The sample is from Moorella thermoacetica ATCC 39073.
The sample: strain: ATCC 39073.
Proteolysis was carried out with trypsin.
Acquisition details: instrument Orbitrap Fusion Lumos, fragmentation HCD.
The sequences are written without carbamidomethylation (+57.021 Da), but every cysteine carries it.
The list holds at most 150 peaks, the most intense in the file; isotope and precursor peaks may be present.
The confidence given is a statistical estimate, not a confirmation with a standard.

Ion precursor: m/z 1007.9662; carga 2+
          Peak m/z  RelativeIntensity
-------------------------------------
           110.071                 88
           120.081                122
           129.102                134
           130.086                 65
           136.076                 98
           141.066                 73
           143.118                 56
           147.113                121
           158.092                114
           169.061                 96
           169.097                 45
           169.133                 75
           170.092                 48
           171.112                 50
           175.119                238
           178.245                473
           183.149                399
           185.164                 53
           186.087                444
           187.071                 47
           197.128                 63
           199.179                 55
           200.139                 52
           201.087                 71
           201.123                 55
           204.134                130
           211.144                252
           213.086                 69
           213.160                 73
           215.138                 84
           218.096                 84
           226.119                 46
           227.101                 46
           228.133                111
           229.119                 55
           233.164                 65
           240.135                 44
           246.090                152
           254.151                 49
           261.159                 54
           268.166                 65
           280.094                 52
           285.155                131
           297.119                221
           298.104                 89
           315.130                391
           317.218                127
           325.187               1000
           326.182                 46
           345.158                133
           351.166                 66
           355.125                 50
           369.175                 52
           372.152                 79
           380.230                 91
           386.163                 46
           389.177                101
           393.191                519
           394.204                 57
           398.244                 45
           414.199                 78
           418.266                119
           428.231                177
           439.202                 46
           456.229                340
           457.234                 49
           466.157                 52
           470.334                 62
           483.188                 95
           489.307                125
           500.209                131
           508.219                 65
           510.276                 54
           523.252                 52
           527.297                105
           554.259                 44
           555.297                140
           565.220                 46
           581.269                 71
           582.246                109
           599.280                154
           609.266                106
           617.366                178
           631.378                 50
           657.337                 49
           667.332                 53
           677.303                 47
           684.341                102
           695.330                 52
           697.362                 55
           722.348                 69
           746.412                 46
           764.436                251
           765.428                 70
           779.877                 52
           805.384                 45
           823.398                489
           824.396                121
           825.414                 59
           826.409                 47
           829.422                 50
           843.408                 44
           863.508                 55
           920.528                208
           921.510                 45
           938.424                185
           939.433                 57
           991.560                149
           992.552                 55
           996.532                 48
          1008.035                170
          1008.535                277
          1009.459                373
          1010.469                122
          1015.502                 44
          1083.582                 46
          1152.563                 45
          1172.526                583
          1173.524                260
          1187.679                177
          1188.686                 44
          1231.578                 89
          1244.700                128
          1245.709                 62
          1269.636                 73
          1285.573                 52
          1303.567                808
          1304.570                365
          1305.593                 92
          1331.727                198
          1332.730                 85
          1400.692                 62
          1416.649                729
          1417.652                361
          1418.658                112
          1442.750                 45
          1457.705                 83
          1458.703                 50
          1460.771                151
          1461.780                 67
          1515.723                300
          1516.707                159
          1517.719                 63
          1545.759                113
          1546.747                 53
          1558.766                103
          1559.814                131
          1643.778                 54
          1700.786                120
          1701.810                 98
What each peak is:
  175.119 y1
  393.191 y3
  508.219 y4
  609.266 y5
  722.348 y6
  823.398 y7
  938.424 y8
  1172.526 y10
  1303.567 y11
  1416.649 y12
  1515.723 y13
  1643.778 y14
  1700.786 y15
  186.087 b2
  315.130 b3
  372.152 b4
  500.209 b5
  599.280 b6
  843.408 b8
  805.384 y7-18
  169.061 b2-17
  297.119 b3-18
  298.104 b3-17
  355.125 b4-17
  483.188 b5-17
  581.269 b6-18
  695.330 b7-17
  158.092 a2
  185.164 int. VI-28
  187.071 int. EG
  197.128 int. TI-18
  200.139 int. QV-28
  201.087 int. AE
  213.160 int. VI
  215.138 int. TI
  228.133 int. QV
  285.155 int. GQV
  414.199 int. EGQV
  136.076 Imm-Y
  824.396 y7 13C
  939.433 y8 13C
  1173.524 y10 13C
  1304.570 y11 13C
  1417.652 y12 13C
  1418.658 y12 13C2
Interpretation: NAEGQVIMYADTITDSMR
Confidence: firm
Lower-ranked matches: none close
Modified residues: none
Formula: C83H135N23O31S2
Monoisotopic mass: 2013.9136 Da
Error: +2.1 ppm
Explained intensity: 43%
Bond coverage: 14 of 17
Precursor neutral mass: 2013.918 Da
Residues whose order the peaks leave open: N1-A2, Y9-A10, S16-M17